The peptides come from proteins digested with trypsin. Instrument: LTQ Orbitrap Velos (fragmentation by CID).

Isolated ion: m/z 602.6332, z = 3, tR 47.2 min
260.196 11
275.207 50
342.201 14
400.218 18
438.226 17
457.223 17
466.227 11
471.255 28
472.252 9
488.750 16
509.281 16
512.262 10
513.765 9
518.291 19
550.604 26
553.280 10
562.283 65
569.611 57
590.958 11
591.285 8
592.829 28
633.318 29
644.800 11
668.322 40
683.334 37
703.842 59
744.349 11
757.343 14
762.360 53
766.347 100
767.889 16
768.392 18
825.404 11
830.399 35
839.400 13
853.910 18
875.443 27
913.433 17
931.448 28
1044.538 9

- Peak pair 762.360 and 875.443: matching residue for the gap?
  The residue mass of leucine or isoleucine (L/I) is 113.084, which matches the gap of 113.083.

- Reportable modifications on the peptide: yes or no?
  No modifications to list.

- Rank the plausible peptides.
  VGDKAPDFTLEDQDKK, 0.99

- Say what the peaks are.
  b14++ = 766.347 | y9++ = 562.283 | y12++ = 703.842 | y15+++ = 569.611 | y6 = 762.360 | y2 = 275.207 | y11++ = 668.322 | b7 = 683.334 | b8 = 830.399 | y5 = 633.318 | b5 = 471.255 | b9 = 931.448 | y7 = 875.443 | y14+++ = 550.604 | y4 = 518.291 | y13++ iso1 = 768.392 | y15++ = 853.910 | b4 = 400.218 | b9-H2O = 913.433 | y7++ = 438.226 | b9-H2O++ = 457.223 | y13++ = 767.889 | y8++ = 488.750 | b14-H2O++ = 757.343 | y14++ = 825.404 | b12++ = 644.800 | b9++ = 466.227 | y6-H2O = 744.349 | y13+++ = 512.262 | y9-H2O++ = 553.280 | b10 = 1044.538 | b10-H2O++ = 513.765